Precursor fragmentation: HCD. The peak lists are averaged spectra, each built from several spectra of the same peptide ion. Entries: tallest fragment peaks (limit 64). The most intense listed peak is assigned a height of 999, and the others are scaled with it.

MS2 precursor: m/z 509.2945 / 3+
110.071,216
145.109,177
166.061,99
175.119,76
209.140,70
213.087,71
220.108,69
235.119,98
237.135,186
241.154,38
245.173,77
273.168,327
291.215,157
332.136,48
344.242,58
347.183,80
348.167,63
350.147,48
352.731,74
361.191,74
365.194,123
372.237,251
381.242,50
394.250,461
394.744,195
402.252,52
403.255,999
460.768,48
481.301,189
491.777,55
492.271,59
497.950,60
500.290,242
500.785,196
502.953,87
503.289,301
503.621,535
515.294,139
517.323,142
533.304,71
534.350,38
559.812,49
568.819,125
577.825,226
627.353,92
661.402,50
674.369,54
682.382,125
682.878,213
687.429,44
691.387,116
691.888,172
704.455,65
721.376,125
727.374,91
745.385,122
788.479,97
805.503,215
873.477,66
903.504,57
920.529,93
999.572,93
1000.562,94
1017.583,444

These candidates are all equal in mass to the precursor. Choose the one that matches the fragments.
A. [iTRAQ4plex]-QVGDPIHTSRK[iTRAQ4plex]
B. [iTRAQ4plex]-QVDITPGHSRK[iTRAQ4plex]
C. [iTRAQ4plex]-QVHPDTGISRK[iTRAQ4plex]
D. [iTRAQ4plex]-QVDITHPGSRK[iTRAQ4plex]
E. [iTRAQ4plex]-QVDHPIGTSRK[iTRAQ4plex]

Candidate C: [iTRAQ4plex]-QVHPDTGISRK[iTRAQ4plex]. The matched b and y ions number 6 for A, 6 for B, 15 for C, 6 for D and 10 for E.

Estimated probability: 99%
Ions assigned: 291.215 y1, 534.350 y3, 704.455 y5, 352.731 y5++, 805.503 y6, 403.255 y6++, 920.529 y7, 460.768 y7++, 1017.583 y8, 577.825 y9++, 627.353 y10++, 273.168 b1, 372.237 b2, 721.376 b5, 361.191 b5++, 517.323 y3-NH3, 687.429 y5-NH3, 788.479 y6-NH3, 394.250 y6-H2O++, 394.744 y6-NH3++, 903.504 y7-NH3, 999.572 y8-H2O, 1000.562 y8-NH3, 500.290 y8-H2O++, 500.785 y8-NH3++, 568.819 y9-H2O++, 492.271 b3-NH3, 245.173 a1, 344.242 a2, 481.301 a3, 503.289 precursor-H2O+++, 503.621 precursor-NH3+++, 209.140 int VH-CO, 213.087 int PD, 235.119 int HP, 237.135 int VH, 350.147 int HPD, 110.071 immonium H, 145.109 whole tag